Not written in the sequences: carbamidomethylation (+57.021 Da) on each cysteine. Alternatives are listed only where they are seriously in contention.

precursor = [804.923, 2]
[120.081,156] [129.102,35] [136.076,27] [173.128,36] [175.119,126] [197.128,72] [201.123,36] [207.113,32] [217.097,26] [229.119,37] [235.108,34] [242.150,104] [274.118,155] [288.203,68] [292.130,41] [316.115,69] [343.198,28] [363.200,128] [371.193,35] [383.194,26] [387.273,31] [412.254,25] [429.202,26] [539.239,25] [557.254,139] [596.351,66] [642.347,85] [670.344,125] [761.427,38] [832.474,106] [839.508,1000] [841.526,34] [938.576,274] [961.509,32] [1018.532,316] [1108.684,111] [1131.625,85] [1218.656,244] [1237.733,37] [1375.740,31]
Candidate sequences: {"FSGVSLGEACTIVLR": 0.99}
Theoretical neutral mass: 1607.8341 Da; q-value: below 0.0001; Source protein: T-complex protein 1 subunit beta (TRIADDRAFT_61824, B3SC24); Residues: 393-407; Neutral mass: 1607.831 Da; Order taken from the database: F1-S2, C10-I12
Annotated peaks:
[120.081,156][immonium F] [129.102,35][none] [136.076,27][none] [173.128,36][none] [175.119,126][y1] [197.128,72][none] [201.123,36][none] [207.113,32][a2] [217.097,26][b2-H2O] [229.119,37][none] [235.108,34][b2] [242.150,104][none] [274.118,155][b3-H2O] [288.203,68][y2] [292.130,41][b3] [316.115,69][none] [343.198,28][none] [363.200,128][none] [371.193,35][internal LGEA] [383.194,26][none] [387.273,31][y3] [412.254,25][none] [429.202,26][none] [539.239,25][none] [557.254,139][none] [596.351,66][none] [642.347,85][none] [670.344,125][none] [761.427,38][y6] [832.474,106][y7] [839.508,1000][none] [841.526,34][none] [938.576,274][none] [961.509,32][y8] [1018.532,316][y9] [1108.684,111][none] [1131.625,85][y10] [1218.656,244][y11] [1237.733,37][none] [1375.740,31][none]

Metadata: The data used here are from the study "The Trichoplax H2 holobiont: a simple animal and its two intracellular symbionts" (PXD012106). Organism of origin: Trichoplax sp. H2. Recorded for this sample: material: whole animals. Digestion of the proteins employed trypsin. The instrument in this experiment was Q Exactive; ions were fragmented by HCD.